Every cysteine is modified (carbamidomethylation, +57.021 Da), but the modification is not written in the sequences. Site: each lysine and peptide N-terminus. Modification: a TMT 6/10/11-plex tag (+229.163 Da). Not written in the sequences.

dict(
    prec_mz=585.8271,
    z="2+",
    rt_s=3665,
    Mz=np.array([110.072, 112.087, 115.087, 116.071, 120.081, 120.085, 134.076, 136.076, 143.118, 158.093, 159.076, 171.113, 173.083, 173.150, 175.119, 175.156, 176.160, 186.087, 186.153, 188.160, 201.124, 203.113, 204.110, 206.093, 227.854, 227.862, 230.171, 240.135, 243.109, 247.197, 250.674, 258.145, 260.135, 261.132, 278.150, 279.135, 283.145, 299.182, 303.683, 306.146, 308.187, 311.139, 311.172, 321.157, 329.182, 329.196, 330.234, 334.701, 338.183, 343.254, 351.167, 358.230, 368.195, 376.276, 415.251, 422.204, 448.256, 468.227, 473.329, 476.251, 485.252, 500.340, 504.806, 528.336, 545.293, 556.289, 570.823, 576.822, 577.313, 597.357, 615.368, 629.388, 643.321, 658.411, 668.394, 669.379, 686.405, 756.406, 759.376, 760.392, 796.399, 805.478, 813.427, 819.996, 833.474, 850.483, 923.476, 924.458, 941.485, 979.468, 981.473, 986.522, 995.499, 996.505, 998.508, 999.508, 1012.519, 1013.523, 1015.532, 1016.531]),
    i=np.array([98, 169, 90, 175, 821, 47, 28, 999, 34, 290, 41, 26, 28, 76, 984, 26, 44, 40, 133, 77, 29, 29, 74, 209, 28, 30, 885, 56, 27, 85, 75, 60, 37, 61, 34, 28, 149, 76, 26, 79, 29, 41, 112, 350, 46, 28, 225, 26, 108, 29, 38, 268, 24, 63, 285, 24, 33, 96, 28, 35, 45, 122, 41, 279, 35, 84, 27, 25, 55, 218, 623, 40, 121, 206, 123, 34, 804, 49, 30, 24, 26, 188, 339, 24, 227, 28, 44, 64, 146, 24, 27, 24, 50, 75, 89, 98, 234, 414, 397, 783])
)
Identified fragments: [(136.076, "imm Y"), (175.119, "y1"), (230.171, "whole tag"), (120.081, "imm F"), (686.405, "b5"), (615.368, "b4"), (321.157, "y2-NH3"), (813.427, "y7"), (158.093, "y1-NH3"), (415.251, "b2"), (528.336, "b3"), (358.230, "b1"), (833.474, "b6"), (330.234, "a1"), (597.357, "b4-H2O"), (658.411, "a5"), (805.478, "a6"), (112.087, "imm R-NH3"), (283.145, "internal FY-CO"), (668.394, "b5-H2O"), (500.340, "a3"), (643.321, "y5"), (338.183, "y2"), (468.227, "y3-NH3"), (556.289, "y4"), (306.146, "internal SAF"), (258.145, "internal GIS"), (240.135, "internal GIS-H2O"), (577.313, "parent-NH3++"), (756.406, "y6"), (329.182, "internal GISA"), (485.252, "y3"), (159.076, "internal SA"), (311.139, "internal FY"), (143.118, "internal GI-CO"), (669.379, "b5-NH3"), (201.124, "internal IS"), (171.113, "internal GI"), (796.399, "y7-NH3"), (576.822, "parent-H2O++")]
Best candidate: QGISAFYR, probability 99%
Modifications: only the fixed ones; Formula: C51[13C]4H84N13[15N]O14; Mass error: +0.0 ppm; Species: Drosophila melanogaster; Neutral mass: 1169.640 Da; Residues whose order the peaks leave open: none

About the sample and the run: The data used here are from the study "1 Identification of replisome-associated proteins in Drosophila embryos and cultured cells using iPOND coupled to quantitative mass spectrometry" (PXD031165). Taxonomy: Drosophila melanogaster. Sample conditions: extract: iPOND streptavidin pull-down of EdU-labelled nascent chromatin; multiplexed conditions: EdU pulse and thymidine chase replicates. Peptides were produced with trypsin as the protease. The fragmentation method was HCD.